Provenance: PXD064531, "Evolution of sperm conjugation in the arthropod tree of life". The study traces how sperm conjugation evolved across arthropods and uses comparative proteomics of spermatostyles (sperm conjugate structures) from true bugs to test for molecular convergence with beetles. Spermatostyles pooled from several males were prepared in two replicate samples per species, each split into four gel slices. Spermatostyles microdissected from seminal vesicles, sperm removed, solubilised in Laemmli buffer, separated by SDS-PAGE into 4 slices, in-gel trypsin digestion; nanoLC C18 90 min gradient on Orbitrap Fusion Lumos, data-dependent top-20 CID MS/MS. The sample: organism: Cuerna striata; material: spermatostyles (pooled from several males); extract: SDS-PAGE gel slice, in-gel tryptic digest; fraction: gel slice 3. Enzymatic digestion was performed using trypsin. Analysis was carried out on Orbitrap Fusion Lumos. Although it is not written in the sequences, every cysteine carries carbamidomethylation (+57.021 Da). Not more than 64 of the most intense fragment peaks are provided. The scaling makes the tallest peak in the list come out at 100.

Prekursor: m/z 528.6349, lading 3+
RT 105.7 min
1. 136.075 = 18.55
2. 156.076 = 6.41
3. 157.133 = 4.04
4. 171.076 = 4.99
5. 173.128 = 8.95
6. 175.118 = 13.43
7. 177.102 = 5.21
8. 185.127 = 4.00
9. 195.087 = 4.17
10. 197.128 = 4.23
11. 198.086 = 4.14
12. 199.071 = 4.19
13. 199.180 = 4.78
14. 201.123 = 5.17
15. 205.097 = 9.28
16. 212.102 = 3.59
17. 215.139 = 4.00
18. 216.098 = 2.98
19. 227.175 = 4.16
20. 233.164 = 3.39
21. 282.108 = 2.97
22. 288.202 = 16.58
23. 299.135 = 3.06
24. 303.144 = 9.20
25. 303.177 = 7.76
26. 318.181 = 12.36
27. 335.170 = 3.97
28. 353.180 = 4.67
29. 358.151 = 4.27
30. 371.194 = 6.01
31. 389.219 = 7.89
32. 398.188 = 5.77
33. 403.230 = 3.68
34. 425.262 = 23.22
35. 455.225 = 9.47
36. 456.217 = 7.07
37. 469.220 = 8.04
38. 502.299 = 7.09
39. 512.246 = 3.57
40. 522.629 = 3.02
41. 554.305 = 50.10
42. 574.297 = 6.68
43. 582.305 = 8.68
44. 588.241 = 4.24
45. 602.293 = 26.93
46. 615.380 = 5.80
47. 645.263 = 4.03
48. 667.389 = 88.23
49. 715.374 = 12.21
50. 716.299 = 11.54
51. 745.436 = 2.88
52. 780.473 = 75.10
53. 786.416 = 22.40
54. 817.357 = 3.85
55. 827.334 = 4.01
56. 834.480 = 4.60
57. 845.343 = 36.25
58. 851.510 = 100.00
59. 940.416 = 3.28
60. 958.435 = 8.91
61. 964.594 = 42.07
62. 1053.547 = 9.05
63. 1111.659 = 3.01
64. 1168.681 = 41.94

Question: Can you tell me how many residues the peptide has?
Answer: The peptide has 14 residues.

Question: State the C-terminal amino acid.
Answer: R (arginine).

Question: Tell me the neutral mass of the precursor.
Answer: The neutral mass is 1582.883 Da, from (m/z − 1.00728) × 3.

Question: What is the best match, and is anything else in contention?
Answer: QSTVGFLALLEHLR (99%)

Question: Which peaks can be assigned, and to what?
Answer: 175.118 is y1; 288.202 is y2; 425.262 is y3; 554.305 is y4; 667.389 is y5; 780.473 is y6; 851.510 is y7; 964.594 is y8; 1111.659 is y9; 1168.681 is y10; 216.098 is b2; 834.480 is y7-NH3; 198.086 is b2-H2O; 199.071 is b2-NH3; 299.135 is b3-H2O; 455.225 is b5-H2O; 602.293 is b6-H2O; 715.374 is b7-H2O; 786.416 is b8-H2O; 522.629 is parent-H2O+++; 157.133 is int(LA-CO); 173.128 is int(TV-CO); 177.102 is int(GF-CO); 185.127 is int(LA); 199.180 is int(LL-CO); 201.123 is int(TV); 205.097 is int(GF); 227.175 is int(LL); 318.181 is int(GFL); 389.219 is int(GFLA)

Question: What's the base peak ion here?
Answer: Peak at m/z 851.510, assigned y7: the last 7 residues (ALLEHLR), charge 1+.

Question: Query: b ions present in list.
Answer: b2.

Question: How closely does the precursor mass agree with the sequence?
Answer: With a calculated m/z of 528.6350, the error comes to -0.2 ppm.